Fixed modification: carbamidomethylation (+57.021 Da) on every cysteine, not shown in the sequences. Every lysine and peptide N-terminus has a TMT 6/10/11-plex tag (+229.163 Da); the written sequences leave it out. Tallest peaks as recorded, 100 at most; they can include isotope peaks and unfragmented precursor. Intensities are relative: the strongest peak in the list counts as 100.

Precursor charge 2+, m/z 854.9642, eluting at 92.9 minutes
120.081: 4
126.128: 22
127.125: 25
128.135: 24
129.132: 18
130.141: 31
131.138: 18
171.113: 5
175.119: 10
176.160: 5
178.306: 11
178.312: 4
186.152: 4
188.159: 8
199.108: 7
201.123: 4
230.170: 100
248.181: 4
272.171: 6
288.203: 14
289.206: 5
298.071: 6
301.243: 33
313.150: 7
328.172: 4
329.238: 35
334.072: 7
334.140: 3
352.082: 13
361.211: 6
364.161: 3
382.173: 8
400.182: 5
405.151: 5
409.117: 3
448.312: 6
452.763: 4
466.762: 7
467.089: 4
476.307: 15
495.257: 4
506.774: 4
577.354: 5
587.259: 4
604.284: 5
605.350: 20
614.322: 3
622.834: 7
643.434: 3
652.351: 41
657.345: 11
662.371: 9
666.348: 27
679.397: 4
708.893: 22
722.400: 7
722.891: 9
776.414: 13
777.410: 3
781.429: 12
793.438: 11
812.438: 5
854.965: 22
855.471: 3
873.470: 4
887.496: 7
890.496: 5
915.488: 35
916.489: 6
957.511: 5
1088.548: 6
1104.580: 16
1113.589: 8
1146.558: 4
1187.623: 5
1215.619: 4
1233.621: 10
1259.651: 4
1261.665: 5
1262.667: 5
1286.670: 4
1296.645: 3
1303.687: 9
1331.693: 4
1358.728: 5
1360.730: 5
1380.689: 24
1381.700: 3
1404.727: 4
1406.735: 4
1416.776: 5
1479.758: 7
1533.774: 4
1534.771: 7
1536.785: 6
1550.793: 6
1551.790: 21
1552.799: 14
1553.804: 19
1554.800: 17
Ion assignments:
120.081,Imm-F
126.128,reporter
127.125,reporter
128.135,reporter
129.132,reporter
130.141,reporter
131.138,reporter
230.170,intact tag
301.243,a1
313.150,internal-PTN
328.172,internal-GNR
329.238,b1
334.140,internal-FEG
400.182,internal-PTNS
448.312,a2
466.762,b6²⁺
476.307,b2
506.774,b7-NH3²⁺
577.354,a3
605.350,b3
614.322,b9-NH3²⁺
622.834,b9²⁺
657.345,b10-H2O²⁺
662.371,b4
666.348,b10²⁺
722.891,b11²⁺
776.414,b5
777.410,b5 M+1
854.965,precursor²⁺
855.471,precursor²⁺ M+1
915.488,b6-NH3
916.489,b6-NH3 M+1
1104.580,y10
1113.589,b8-NH3
1215.619,y11-H2O
1233.621,y11
1331.693,b10
1380.689,y12
1381.700,y12 M+1
Shortlist:
#1 VFEGNRPTNSIVF: 99%
Modifications: only the fixed ones
Calculated mass: 1707.9147 Da
Intensity explained: 57%
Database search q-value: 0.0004
Taxon: Mus musculus
Precursor neutral mass: 1707.914 Da
Residues whose order the peaks leave open: P7-N9, V12-F13

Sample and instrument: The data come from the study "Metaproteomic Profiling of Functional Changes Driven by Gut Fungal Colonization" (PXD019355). The origin of the sample is Mus musculus. Experimental condition: material: jejunal tissue. Proteolysis was carried out with trypsin. MS instrument: Orbitrap Fusion Lumos | fragmentation: HCD.